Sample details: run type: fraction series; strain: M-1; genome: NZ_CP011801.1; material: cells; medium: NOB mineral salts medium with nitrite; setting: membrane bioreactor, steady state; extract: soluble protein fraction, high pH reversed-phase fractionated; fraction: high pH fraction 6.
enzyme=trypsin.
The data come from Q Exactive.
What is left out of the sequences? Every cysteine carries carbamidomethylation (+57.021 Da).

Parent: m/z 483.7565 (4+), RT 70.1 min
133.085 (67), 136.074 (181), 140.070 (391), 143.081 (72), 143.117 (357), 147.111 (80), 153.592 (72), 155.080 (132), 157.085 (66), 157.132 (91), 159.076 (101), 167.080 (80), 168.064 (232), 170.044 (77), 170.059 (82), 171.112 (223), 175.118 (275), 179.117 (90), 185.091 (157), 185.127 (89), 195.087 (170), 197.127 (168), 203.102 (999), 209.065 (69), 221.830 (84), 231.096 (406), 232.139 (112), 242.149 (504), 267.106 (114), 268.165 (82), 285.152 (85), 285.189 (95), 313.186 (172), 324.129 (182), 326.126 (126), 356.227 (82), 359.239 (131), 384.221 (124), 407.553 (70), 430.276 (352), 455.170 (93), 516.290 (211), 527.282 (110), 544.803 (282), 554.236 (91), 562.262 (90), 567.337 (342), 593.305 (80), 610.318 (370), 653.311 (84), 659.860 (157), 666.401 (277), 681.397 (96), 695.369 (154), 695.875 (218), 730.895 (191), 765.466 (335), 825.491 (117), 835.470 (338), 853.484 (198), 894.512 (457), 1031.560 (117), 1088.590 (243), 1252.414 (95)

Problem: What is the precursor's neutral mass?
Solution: 1930.997 Da, found by subtracting 1.00728 from the m/z and multiplying the difference by 4.

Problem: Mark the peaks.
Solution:
203.102 → a2
242.149 → internal AGL
894.512 → y8
231.096 → b2
610.318 → y11++
143.117 → internal GL-CO
430.276 → y4
567.337 → y5
765.466 → y7
544.803 → y10++
666.401 → y6
175.118 → y1
1088.590 → y10
171.112 → internal GL
695.875 → y13++ iso1
516.290 → y9++
730.895 → y14++
324.129 → internal GHE
313.186 → internal AGLA
195.087 → internal GH
659.860 → y12++
695.369 → y13++
359.239 → y3
326.126 → internal MGH
1031.560 → y9
267.106 → internal HE
455.170 → internal MGHE
157.132 → internal LA-CO
185.127 → internal LA
143.081 → internal AA

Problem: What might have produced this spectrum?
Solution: TEAGLAAVMGHEVVHALAR
P(correct): 99%
Lower-ranked matches: none close

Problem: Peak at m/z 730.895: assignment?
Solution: The ion y14++ accounts for m/z 730.895: the last 14 residues (AAVMGHEVVHALAR), charge 2+.

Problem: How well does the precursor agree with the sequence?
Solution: Error in ppm: -4.0 (calculated m/z 483.7585).

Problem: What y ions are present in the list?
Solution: y1, y3, y4, y5, y6, y7, y8, y9, y10, y11, y12, y13 and y14.

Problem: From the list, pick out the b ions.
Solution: b2.